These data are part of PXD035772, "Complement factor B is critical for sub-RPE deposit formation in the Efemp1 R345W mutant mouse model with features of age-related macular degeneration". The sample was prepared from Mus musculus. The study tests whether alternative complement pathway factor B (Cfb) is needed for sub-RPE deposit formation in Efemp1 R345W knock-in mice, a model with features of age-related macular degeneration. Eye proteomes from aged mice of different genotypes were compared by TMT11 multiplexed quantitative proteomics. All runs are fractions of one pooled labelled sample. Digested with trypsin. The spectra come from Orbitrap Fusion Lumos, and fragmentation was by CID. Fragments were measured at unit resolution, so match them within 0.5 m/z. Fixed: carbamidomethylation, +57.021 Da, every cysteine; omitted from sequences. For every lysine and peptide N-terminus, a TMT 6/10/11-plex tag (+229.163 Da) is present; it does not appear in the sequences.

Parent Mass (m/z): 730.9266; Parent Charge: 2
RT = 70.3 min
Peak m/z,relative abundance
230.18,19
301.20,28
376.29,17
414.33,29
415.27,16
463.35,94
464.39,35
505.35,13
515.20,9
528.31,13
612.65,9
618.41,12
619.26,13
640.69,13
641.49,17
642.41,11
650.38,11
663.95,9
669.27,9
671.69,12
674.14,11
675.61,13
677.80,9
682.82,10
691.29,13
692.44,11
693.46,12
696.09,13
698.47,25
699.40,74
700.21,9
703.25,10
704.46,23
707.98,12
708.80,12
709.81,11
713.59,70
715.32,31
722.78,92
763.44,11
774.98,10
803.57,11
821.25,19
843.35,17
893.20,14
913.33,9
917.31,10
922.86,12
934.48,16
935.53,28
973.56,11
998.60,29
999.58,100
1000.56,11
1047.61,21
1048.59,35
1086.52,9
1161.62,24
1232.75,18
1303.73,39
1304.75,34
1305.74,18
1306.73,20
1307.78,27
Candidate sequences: {"AILNQNDSK": "very strong, 99%"}
Elemental formula: C57[13C]8H111N15[15N]2O20
Theoretical neutral mass: 1459.8400 Da
Precursor mass error: -1.0 ppm
Matched intensity: 28%
Bonds covered: 7 of 8
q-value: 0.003
Taxon: Mus musculus
Order taken from the database: N6-D7
Annotation:
y1	376.29
y2	463.35
y4	692.44
y6	934.48
y7	1047.61
b1	301.20
b2	414.33
b4	641.49
b7	998.60
p-NH3++	722.78
y2 M+1	464.39